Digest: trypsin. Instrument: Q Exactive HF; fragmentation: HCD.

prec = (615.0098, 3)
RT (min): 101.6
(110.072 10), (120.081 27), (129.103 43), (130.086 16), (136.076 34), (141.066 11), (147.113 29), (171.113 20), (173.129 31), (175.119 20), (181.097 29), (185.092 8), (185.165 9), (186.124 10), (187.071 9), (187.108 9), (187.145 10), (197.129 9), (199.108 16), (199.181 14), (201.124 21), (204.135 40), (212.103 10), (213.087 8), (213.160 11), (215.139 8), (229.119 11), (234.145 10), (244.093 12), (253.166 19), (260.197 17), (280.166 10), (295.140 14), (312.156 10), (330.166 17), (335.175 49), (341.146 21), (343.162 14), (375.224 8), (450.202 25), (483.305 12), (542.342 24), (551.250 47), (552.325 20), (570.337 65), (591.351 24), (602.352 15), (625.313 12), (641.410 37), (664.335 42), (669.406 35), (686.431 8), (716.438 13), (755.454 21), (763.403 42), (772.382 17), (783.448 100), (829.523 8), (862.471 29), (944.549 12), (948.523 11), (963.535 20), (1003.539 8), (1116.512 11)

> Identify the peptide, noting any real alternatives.
IRVNSVNPTVVLTDMGK 99%

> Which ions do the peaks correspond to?
147.113 -> y1; 204.135 -> y2; 335.175 -> y3; 450.202 -> y4; 551.250 -> y5; 664.335 -> y6; 763.403 -> y7; 862.471 -> y8; 483.305 -> b4; 570.337 -> b5; 669.406 -> b6; 783.448 -> b7; 129.103 -> y1-H2O; 130.086 -> y1-NH3; 186.124 -> y2-H2O; 187.108 -> y2-NH3; 253.166 -> b2-NH3; 552.325 -> b5-H2O; 542.342 -> a5; 641.410 -> a6; 755.454 -> a7; 171.113 -> int. PT-CO; 173.129 -> int. TV-CO; 181.097 -> int. PT-H2O; 185.165 -> int. VL-CO; 187.145 -> int. LT-CO; 197.129 -> int. LT-H2O; 199.108 -> int. PT; 201.124 -> int. TV; 212.103 -> int. NP; 213.160 -> int. VL; 215.139 -> int. LT; 312.156 -> int. LTD-H2O; 330.166 -> int. LTD

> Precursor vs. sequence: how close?
The deviation from the calculated m/z of 615.0084 is +2.3 ppm.

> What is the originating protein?
Carbonyl reductase [NADPH] 2 (Cbr2, P08074), residues 172 to 188.

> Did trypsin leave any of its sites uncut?
The missed-cleavage count is 1, with no cut after R2.

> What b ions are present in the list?
b4, b5, b6 and b7.